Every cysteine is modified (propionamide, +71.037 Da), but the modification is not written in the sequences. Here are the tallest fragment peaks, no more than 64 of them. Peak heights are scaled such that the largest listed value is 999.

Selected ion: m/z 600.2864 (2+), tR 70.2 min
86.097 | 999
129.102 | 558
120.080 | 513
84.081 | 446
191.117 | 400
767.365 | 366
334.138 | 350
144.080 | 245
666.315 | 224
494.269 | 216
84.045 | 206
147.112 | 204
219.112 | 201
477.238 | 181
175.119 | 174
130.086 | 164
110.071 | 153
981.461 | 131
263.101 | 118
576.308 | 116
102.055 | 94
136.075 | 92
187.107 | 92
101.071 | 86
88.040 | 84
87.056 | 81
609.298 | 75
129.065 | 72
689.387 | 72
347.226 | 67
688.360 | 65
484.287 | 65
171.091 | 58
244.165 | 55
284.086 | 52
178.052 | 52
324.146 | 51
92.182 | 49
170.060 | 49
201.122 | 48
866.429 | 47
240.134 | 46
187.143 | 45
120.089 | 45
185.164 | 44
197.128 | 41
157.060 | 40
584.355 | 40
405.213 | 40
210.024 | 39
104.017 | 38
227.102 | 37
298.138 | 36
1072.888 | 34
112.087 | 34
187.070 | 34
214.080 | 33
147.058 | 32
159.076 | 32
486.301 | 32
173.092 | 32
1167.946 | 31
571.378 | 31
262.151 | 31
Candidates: {"AFDVTGN(deam)GYVR": "very high, 99%"}
Mods: deamidation on N7
Formula: C53H78N14O18
Theoretical neutral mass: 1198.5619 Da
Precursor mass error: -3.0 ppm
Intensity explained: 38%
Backbone bonds with an ion: 7 of 10
Observed mass: 1198.558 Da
Labelled peaks: imm. F (120.080); a2 (191.117); y7 (767.365); b3 (334.138); y6 (666.315); y4 (494.269); b2 (219.112); y4-NH3 (477.238); y1 (175.119); y9 (981.461); imm. Y (136.075); imm. D (88.040); y5 (609.298); y8 (866.429); imm. R-NH3 (112.087)

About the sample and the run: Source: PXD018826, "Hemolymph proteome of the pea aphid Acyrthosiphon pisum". Organism: Acyrthosiphon pisum. Recorded for this sample: strain: LL01; material: hemolymph; extract: hemolymph supernatant, 2D gel spot, trypsin digest; fraction: 2D gel spot 7. Proteolytic enzyme: trypsin. The instrument in this experiment was Q Exactive.